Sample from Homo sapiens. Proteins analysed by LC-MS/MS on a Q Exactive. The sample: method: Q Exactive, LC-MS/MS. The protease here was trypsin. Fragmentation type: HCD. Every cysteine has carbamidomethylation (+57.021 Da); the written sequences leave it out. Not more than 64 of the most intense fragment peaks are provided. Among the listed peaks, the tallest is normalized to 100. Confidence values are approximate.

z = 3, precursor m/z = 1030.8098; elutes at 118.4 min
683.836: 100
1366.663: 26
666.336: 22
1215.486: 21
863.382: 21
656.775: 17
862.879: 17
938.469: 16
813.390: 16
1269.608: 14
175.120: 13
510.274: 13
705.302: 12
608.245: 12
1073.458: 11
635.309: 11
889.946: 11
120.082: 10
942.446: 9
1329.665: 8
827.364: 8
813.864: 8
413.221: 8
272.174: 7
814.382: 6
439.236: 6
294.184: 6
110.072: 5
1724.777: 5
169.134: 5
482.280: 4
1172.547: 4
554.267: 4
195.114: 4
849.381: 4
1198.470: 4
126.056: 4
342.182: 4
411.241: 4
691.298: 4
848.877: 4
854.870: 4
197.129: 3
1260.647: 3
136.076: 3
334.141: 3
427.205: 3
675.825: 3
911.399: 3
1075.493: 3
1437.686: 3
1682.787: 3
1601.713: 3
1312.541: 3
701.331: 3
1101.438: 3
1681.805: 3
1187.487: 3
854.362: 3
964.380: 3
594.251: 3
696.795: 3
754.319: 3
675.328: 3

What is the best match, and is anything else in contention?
{"GEFYSENHHNPPPFAPPVMEFPAAHDR": "confident"}

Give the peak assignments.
{"175.120": "y1", "427.205": "y3", "666.336": "y6", "813.390": "y7", "942.446": "y8", "1172.547": "y10", "1269.608": "y11", "635.309": "y11^2", "1366.663": "y12", "683.836": "y12^2", "1437.686": "y13", "1681.805": "y15", "889.946": "y16^2", "938.469": "y17^2", "334.141": "b3", "964.380": "b8", "1101.438": "b9", "1215.486": "b10", "608.245": "b10^2", "1312.541": "b11", "656.775": "b11^2", "705.302": "b12^2", "827.364": "b14^2", "1724.777": "b15", "862.879": "b15^2", "911.399": "b16^2", "675.328": "y12-NH3^2", "1198.470": "b10-NH3", "696.795": "b12-NH3^2", "854.362": "b15-NH3^2", "1187.487": "a10", "169.134": "int. PV-CO", "195.114": "int. PP", "197.129": "int. PV", "294.184": "int. PPV", "342.182": "int. PPF", "413.221": "int. PPFA", "439.236": "int. PPPF", "510.274": "int. PPPFA", "554.267": "int. PPVME", "701.331": "int. PPVMEF", "110.072": "H immonium", "120.082": "F immonium", "136.076": "Y immonium", "675.825": "y12-NH3^2 isotope", "854.870": "b15-NH3^2 isotope", "863.382": "b15^2 isotope"}

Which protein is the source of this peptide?
Bactericidal permeability-increasing protein (BPI, P17213), residues 257 to 283.

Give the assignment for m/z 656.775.
The peak at m/z 656.775 belongs to b11^2, i.e. the first 11 residues (GEFYSENHHNP), charge 2+.